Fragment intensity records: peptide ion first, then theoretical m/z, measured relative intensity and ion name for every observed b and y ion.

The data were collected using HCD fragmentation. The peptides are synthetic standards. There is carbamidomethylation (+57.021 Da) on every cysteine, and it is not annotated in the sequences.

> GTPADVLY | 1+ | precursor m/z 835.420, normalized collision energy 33
541.262; 100% (b6),
677.350; 74% (y6),
442.193; 63% (b5),
295.165; 46% (y2),
327.166; 37% (b4),
256.129; 26% (b3),
654.346; 20% (b7),
159.076; 11% (b2),
182.081; 6% (y1)

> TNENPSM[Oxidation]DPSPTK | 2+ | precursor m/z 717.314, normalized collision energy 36
529.298; 100% (y5),
216.098; 55% (b2),
975.445; 50% (y9),
345.213; 40% (y3),
345.140; 21% (b3),
488.226; 14% (y9^2),
878.392; 11% (y8),
432.245; 9% (y4),
644.325; 8% (y6),
1089.488; 8% (y10),
147.113; 6% (y1),
791.360; 6% (y7),
248.160; 5% (y2),
459.183; 5% (b4),
1218.531; 3% (y11)

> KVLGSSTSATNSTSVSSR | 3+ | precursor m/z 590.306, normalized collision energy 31
535.283; 100% (y5),
723.363; 70% (y7),
636.331; 65% (y6),
837.406; 53% (y8),
831.457; 44% (b9),
349.183; 38% (y3),
448.251; 38% (y4),
760.420; 21% (b8),
932.505; 21% (b10),
938.454; 20% (y9),
567.293; 13% (b12^2),
673.388; 12% (b7),
1046.548; 11% (b11),
341.255; 10% (b3),
466.756; 9% (b10^2),
228.171; 7% (b2),
485.308; 7% (b5),
175.119; 5% (y1),
262.151; 5% (y2),
1009.491; 5% (y10),
469.731; 3% (y9^2),
318.669; 2% (y6^2),
523.777; 2% (b11^2),
771.374; 2% (y16^2)

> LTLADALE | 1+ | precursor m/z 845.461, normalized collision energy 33
215.139; 100% (b2),
585.324; 68% (b6),
514.287; 55% (b5),
261.145; 47% (y2),
399.260; 40% (b4),
328.223; 26% (b3),
698.408; 10% (b7),
148.060; 8% (y1)

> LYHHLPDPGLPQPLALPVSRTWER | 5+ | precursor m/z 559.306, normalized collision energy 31
712.904; 100% (y12^2),
515.759; 50% (b9^2),
607.836; 46% (y10^2),
572.301; 44% (b10^2),
664.357; 22% (b5),
1143.595; 11% (b10),
1030.510; 10% (b9),
684.857; 9% (b12^2),
475.605; 8% (y12^3),
876.436; 8% (b7),
175.119; 7% (y1),
438.722; 6% (b7^2),
620.827; 5% (b11^2),
768.427; 5% (b21^3),
551.273; 3% (b4),
344.186; 2% (y8^3),
414.214; 2% (b3),
825.444; 2% (b15^2),
467.249; 1% (y7^2),
487.248; 1% (b8^2)

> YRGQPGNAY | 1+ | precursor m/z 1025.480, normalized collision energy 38
862.417; 100% (y8),
521.235; 68% (y5),
377.193; 54% (b3),
505.252; 22% (b4),
320.172; 20% (b2),
773.369; 18% (b7),
253.118; 9% (y2),
844.406; 8% (b8)

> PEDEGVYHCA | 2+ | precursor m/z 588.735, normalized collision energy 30
950.367; 100% (y8),
227.103; 97% (b2),
387.145; 92% (y3),
250.086; 86% (y2),
342.130; 73% (b3),
1079.410; 72% (y9),
706.298; 48% (y6),
550.208; 47% (y4),
544.211; 38% (b9^2),
627.262; 32% (b6),
471.172; 30% (b4),
927.384; 30% (b8),
464.196; 28% (b8^2),
835.340; 25% (y7),
790.325; 23% (b7),
528.194; 13% (b5),
649.276; 12% (y5)

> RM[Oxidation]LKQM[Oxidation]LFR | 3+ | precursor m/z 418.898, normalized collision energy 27
435.271; 100% (y3),
322.187; 69% (y2),
417.228; 56% (b3),
545.323; 44% (b4),
582.307; 44% (y4),
175.119; 38% (y1),
337.194; 25% (b5^2),
710.365; 25% (y5),
355.686; 19% (y5^2),
273.165; 12% (b4^2),
304.144; 12% (b2),
410.712; 12% (b6^2),
419.734; 12% (y6^2)

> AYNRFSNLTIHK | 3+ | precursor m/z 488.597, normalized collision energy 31
615.341; 100% (y10^2),
696.873; 43% (y11^2),
284.172; 34% (y2),
498.303; 30% (y4),
853.395; 21% (b7),
611.388; 13% (y5),
235.108; 11% (b2),
505.252; 11% (b4),
397.256; 10% (y3),
147.113; 9% (y1),
725.430; 9% (y6),
558.320; 6% (y9^2),
739.352; 6% (b6),
306.197; 3% (y5^2),
652.320; 3% (b5),
812.462; 3% (y7),
959.531; 3% (y8),
253.130; 2% (b4^2),
363.219; 2% (y6^2),
483.743; 2% (b8^2),
966.479; 2% (b8),
1067.527; 2% (b9),
1180.611; 2% (b10),
427.201; 1% (b7^2),
534.267; 1% (b9^2),
659.339; 1% (b11^2)

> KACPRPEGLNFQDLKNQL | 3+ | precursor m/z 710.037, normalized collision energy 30
710.377; 100% (b6),
709.867; 51% (y12^2),
757.364; 33% (b13^2),
562.287; 16% (b10^2),
813.906; 15% (b14^2),
934.975; 12% (b16^2),
877.954; 10% (b15^2),
1000.505; 9% (y17^2),
635.822; 8% (b11^2),
132.102; 7% (y1),
374.203; 7% (y3),
502.298; 7% (y4),
360.170; 6% (b3),
613.324; 6% (b5),
615.382; 6% (y5),
699.851; 6% (b12^2),
730.409; 6% (y6),
200.139; 5% (b2),
999.005; 5% (b17^2),
260.160; 4% (y2),
505.266; 4% (b9^2),
884.971; 4% (y15^2),
1123.568; 4% (b10)

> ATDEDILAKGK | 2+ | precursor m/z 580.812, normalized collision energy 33
988.531; 100% (y9),
516.350; 80% (y5),
744.461; 72% (y7),
403.266; 67% (y4),
204.134; 54% (y2),
332.229; 52% (y3),
545.293; 50% (y10^2),
173.092; 49% (b2),
873.504; 48% (y8),
629.434; 44% (y6),
494.769; 38% (y9^2),
532.189; 22% (b5),
288.119; 19% (b3),
645.273; 12% (b6),
147.113; 8% (y1),
417.162; 8% (b4),
437.256; 8% (y8^2),
1089.579; 7% (y10),
758.357; 5% (b7),
829.394; 3% (b8),
372.734; 2% (y7^2),
1014.510; 2% (b10)

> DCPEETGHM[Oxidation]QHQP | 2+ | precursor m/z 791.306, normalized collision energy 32
653.778; 100% (y11^2),
276.065; 72% (b2),
733.775; 68% (b12^2),
540.730; 36% (y9^2),
669.746; 26% (b11^2),
1306.548; 17% (y11),
605.251; 16% (y10^2),
850.362; 16% (y7),
951.410; 16% (y8),
244.129; 14% (y2),
381.188; 13% (y3),
1080.453; 13% (y9),
793.341; 10% (y6),
926.331; 10% (b8),
502.160; 9% (b4),
1338.484; 9% (b11),
116.071; 6% (y1),
1201.425; 6% (b10),
1073.366; 5% (b9),
1209.495; 5% (y10),
373.118; 4% (b3),
631.203; 4% (b5),
732.250; 4% (b6)